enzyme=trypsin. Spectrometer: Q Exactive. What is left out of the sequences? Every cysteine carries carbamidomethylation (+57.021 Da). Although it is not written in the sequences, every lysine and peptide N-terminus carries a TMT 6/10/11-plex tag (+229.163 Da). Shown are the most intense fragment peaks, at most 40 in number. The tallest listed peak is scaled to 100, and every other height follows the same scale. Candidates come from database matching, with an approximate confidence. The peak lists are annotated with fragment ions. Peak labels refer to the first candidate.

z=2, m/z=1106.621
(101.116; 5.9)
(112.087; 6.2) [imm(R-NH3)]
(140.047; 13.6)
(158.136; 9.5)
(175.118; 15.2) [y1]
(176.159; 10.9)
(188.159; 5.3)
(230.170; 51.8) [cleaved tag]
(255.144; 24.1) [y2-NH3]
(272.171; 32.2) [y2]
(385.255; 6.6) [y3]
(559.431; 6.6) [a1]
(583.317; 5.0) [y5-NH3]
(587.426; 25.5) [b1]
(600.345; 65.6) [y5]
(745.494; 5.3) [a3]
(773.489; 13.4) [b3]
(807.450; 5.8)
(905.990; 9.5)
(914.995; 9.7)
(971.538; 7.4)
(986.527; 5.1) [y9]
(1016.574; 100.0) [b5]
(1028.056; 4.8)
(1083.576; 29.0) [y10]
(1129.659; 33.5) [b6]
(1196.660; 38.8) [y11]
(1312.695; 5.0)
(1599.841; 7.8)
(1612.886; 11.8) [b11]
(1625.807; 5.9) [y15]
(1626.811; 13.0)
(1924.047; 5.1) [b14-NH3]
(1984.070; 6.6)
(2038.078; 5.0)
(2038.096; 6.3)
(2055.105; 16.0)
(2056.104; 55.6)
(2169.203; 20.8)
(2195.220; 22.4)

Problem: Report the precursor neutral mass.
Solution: That works out to 2211.227 Da: (m/z − 1.00728) × 2.

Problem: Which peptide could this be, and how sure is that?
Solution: KGEQDIPGLTDNTIPR - almost certain